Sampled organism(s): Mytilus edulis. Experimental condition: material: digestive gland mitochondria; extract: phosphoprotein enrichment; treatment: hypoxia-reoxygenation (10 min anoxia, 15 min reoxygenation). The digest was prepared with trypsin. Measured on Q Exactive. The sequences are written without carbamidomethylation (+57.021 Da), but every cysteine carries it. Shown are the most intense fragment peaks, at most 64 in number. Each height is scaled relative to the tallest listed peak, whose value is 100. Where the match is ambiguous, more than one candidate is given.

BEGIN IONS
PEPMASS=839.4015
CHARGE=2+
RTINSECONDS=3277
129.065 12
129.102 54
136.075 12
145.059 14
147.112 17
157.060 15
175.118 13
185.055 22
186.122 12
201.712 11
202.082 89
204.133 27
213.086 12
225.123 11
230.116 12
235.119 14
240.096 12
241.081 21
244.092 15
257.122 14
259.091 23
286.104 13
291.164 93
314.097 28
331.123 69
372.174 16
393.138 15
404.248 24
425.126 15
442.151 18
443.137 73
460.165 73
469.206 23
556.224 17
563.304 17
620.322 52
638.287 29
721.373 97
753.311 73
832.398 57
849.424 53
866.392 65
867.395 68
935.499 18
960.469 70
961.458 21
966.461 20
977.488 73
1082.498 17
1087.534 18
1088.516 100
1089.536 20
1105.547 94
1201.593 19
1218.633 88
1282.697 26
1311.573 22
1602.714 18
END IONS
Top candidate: SNEELQQQTSELSGK (very high)
PTMs: none
Monoisotopic mass: 1676.7853 Da
Error: +1.9 ppm
Explained intensity: 71%
Cleavages seen: 12 of 14
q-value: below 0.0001
Neutral mass: 1676.788 Da
Peaks accounted for: y1 147.112, y2 204.133, y3 291.164, y4 404.248, y6 620.322, y7 721.373, y8 849.424, y9 977.488, y10 1105.547, y11 1218.633, b2 202.082, b3 331.123, b4 460.165, y1-H2O 129.102, y2-H2O 186.122, y8-NH3 832.398, y9-NH3 960.469, y10-H2O 1087.534, y10-NH3 1088.516, y11-NH3 1201.593, b2-NH3 185.055, b3-NH3 314.097, b4-H2O 442.151, b4-NH3 443.137, b5-NH3 556.224, internal SG 145.059, internal EE-H2O 241.081, internal NE 244.092, internal QQ 257.122, internal EE 259.091, internal EEL 372.174